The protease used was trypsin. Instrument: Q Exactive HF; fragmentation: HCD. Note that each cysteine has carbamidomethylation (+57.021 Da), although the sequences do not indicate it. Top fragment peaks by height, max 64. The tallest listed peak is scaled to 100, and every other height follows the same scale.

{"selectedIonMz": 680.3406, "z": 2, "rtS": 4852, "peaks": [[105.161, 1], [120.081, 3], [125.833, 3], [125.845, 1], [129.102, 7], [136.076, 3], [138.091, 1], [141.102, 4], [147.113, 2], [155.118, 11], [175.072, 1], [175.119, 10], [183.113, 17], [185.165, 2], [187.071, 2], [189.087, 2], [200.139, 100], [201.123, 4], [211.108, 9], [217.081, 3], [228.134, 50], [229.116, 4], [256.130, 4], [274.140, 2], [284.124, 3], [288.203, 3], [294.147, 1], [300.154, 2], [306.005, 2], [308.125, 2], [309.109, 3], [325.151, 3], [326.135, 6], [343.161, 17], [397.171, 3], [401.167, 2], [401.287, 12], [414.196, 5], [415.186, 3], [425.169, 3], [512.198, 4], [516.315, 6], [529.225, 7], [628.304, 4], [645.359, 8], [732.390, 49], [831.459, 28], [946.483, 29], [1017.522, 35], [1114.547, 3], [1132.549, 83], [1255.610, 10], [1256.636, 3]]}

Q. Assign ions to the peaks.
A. y1 +R 175.119, y2 +L 288.203, y3 +L 401.287, y4 +D 516.315, y5 +E 645.359, y6 +S 732.390, y7 +V 831.459, y8 +D 946.483, y9 +A 1017.522, y10 +D 1132.549, b2 +NL 228.134, b3 +D 343.161, b4 +A 414.196, b5 +D 529.225, y10-H2O 1114.547, b2-NH3 211.108, b3-H2O 325.151, b3-NH3 326.135, b4-NH3 397.171, b5-NH3 512.198, a2 200.139, internal DA 187.071, internal SE-CO 189.087, internal SE 217.081, internal LDA 300.154, internal DADV 401.167, internal LDAD 415.186

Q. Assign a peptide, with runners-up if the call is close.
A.
#1 NLDADVSEDLLR - almost certain

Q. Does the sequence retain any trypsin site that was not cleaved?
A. Missed cleavages: none.

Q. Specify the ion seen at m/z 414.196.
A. The signal at m/z 414.196 corresponds to b4, namely the first 4 residues (NLDA), charge 1+.